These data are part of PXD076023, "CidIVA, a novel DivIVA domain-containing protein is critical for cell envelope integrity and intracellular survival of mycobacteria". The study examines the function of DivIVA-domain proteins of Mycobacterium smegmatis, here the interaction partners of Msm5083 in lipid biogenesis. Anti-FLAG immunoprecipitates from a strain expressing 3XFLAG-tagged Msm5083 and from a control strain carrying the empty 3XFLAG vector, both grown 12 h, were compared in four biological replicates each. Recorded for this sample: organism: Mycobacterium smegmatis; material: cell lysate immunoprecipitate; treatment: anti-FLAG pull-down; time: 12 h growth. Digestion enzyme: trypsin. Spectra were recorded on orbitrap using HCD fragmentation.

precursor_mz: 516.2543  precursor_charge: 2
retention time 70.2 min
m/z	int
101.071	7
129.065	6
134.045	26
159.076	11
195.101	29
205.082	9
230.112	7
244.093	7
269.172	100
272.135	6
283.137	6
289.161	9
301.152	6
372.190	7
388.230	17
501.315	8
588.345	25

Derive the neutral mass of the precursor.
Using (m/z − 1.00728) × 2, the mass is 1030.494 Da.

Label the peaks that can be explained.
134.045 = y1 +D; 205.082 = y2 +A; 159.076 = b2 +SA; 230.112 = b3 +A; 301.152 = b4 +A; 372.190 = b5 +A; 244.093 = y3-H2O; 283.137 = b4-H2O

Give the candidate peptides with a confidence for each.
* SAAAALVDAGAD (almost certain, 99%)

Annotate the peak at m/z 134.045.
Ion y1 is the peak at m/z 134.045: the last residue (D), charge 1+.

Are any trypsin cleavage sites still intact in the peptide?
Count: 0.

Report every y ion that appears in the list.
y1 and y2.

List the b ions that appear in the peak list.
b2, b3, b4 and b5.